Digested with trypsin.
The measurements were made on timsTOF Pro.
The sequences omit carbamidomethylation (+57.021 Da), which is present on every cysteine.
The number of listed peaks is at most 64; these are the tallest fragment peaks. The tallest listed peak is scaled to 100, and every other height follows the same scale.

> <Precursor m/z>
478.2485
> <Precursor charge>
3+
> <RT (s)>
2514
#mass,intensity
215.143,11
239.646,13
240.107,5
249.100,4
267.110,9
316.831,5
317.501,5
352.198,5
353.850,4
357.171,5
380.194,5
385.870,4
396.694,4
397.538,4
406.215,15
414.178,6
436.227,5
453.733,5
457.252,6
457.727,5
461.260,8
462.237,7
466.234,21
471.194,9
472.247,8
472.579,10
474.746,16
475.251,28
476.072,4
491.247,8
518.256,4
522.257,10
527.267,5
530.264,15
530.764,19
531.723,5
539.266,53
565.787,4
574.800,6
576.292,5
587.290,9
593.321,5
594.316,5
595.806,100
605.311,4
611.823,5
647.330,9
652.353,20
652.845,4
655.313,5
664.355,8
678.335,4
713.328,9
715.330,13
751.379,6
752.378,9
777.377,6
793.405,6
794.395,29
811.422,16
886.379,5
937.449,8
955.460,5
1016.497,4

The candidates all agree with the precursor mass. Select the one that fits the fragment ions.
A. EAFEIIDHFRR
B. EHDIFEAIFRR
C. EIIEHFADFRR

C
Ion types: b and y; matched: 3 for A, 4 for B and 10 for C.

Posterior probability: 0.99
Annotated peaks: 215.14 (a2); 239.65 (y3^2+); 249.10 (EH-18 internal); 267.11 (EH internal); 380.19 (IEH internal); 406.22 (y6^2+); 414.18 (EHF internal); 461.26 (y3-17); 466.23 (y7-17^2+); 472.25 (p-18^3+); 472.58 (p-17^3+); 474.75 (y7^2+); 527.27 (IEHF internal); 530.26 (y8-18^2+); 530.76 (y8-18^2+ iso1); 539.27 (y8^2+); 576.29 (y4-17); 587.29 (y9-17^2+); 593.32 (y4); 595.81 (y9^2+); 647.33 (y5-17); 652.35 (y10^2+); 664.36 (y5); 751.38 (b6-18); 793.41 (y6-18); 794.40 (y6-17); 811.42 (y6); 937.45 (b8-18); 955.46 (b8)